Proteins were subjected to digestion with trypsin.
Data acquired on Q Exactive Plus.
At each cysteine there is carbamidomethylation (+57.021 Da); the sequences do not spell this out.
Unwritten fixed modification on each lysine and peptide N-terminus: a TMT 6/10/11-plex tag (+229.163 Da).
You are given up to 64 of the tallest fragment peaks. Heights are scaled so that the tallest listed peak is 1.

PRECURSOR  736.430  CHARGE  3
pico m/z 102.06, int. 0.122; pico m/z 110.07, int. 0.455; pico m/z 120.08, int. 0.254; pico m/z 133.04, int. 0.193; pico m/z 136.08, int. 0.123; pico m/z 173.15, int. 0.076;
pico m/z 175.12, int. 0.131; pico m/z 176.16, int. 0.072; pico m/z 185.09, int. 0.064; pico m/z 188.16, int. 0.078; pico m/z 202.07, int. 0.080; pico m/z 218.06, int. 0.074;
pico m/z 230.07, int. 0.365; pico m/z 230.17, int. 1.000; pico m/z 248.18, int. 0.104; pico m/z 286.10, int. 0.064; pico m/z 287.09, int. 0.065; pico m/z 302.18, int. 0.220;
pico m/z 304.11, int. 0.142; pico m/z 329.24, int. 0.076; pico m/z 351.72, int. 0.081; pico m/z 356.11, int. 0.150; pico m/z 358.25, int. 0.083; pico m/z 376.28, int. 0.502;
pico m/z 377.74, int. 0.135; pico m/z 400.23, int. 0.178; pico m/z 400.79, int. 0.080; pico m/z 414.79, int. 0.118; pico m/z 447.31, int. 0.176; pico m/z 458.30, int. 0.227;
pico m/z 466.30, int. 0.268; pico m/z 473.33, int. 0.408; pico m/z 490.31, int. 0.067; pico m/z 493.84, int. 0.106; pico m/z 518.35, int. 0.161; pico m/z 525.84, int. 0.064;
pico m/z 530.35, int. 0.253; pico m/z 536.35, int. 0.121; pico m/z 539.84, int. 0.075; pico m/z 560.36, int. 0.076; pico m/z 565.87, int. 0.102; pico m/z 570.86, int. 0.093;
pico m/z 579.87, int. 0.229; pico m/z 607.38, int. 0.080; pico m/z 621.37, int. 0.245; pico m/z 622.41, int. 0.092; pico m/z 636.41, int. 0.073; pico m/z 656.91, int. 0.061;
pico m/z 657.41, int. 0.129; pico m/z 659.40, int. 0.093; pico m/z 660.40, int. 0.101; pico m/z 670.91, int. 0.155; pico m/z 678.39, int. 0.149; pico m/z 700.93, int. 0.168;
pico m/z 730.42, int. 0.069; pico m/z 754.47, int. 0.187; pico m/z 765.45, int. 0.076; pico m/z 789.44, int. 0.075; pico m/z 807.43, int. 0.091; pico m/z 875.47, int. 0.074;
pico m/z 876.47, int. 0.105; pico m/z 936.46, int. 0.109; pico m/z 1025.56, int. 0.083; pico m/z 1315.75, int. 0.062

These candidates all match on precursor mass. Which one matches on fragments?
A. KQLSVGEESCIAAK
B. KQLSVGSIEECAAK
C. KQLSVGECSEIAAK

The peptide is KQLSVGSIEECAAK (B).

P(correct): 0.99
Peak labels: [(376.28, "y1"), (447.31, "y2"), (518.35, "y3"), (678.39, "y4"), (807.43, "y5"), (936.46, "y6"), (358.25, "b2++"), (414.79, "b3++"), (458.30, "b4++"), (536.35, "b6++"), (579.87, "b7++"), (636.41, "b8++"), (700.93, "b9++"), (765.45, "b10++"), (570.86, "b7-H2O++"), (730.42, "parent-H2O+++"), (102.06, "Imm-E"), (133.04, "Imm-C(cam)"), (230.17, "intact tag")]